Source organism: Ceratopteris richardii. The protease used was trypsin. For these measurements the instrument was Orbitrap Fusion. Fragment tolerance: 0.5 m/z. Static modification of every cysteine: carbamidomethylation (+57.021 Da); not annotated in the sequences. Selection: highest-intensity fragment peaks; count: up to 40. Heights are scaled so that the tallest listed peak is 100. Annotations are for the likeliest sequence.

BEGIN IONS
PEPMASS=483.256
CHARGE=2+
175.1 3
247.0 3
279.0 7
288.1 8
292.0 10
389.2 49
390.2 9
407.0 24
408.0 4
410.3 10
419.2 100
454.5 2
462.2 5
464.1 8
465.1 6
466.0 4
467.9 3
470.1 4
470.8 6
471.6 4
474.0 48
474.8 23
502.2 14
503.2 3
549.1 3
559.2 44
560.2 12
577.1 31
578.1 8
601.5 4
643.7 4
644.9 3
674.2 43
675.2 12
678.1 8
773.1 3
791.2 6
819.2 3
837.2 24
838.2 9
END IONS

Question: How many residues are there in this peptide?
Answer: Length: 9 residues.

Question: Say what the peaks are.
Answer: y1 175.1; y2 288.1; b3 292.0; y3 389.2; y3 13C 390.2; b4 407.0; b4 13C 408.0; y7-H2O++ 410.3; y7++ 419.2; b5 464.1; p-H2O++ 474.0; y4 502.2; y4 13C 503.2; a6 549.1; y5 559.2; y5 13C 560.2; b6 577.1; b6 13C 578.1; y6 674.2; y6 13C 675.2; b7 678.1; b8 791.2; y7-H2O 819.2; y7 837.2; y7 13C 838.2

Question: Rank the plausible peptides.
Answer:
- GAYDGITLR (99%)

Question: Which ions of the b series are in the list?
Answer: b3, b4, b5, b6, b7 and b8.